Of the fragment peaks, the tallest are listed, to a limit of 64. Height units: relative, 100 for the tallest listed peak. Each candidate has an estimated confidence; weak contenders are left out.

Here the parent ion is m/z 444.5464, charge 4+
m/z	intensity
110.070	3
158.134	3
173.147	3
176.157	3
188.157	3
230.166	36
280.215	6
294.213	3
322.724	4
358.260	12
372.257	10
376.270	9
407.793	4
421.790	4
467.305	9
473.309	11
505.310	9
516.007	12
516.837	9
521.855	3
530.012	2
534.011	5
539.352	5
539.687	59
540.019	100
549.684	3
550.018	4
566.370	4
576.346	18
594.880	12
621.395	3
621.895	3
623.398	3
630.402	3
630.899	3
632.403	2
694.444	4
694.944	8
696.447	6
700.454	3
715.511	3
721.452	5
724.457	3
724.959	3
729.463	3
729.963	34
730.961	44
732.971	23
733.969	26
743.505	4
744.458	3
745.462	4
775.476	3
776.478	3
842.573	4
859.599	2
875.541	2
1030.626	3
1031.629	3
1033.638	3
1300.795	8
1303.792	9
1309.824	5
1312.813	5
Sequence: [TMT6plex]-K[TMT6plex]GVVK[TMT6plex]AEK[TMT6plex], secure, 99%
Modified residues: a TMT 6/10/11-plex tag on the N-terminus, a TMT 6/10/11-plex tag on K1, a TMT 6/10/11-plex tag on K5 and a TMT 6/10/11-plex tag on K8
Formula: C70[13C]16H151N15[15N]4O19
Theoretical neutral mass: 1774.1852 Da
Mass error: -16.1 ppm
Matched intensity: 25%
Bonds covered: 7 of 7
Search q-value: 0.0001
Interpreted peaks:
ion	m/z
tag ion	230.166
b1 2+	294.213
b2 2+	322.724
y1-H2O	358.260
b3 2+	372.257
y1	376.270
b4 2+	421.790
y4 2+	467.305
y2	505.310
y5 2+	516.837
y6 2+	566.370
y3	576.346
y7 2+	594.880
b7 2+	700.454
a3	715.511
b3	743.505
b4	842.573

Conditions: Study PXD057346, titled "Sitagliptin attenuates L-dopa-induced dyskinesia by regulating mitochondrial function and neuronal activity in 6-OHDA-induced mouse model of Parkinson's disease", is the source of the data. Sample: Mus musculus. The sample: run type: fraction series; material: striatum; mixed conditions: vehicle + L-dopa and sitagliptin + L-dopa; fraction: fraction 01. Protease used: trypsin. How were the spectra acquired? On Orbitrap Exploris 240, using HCD.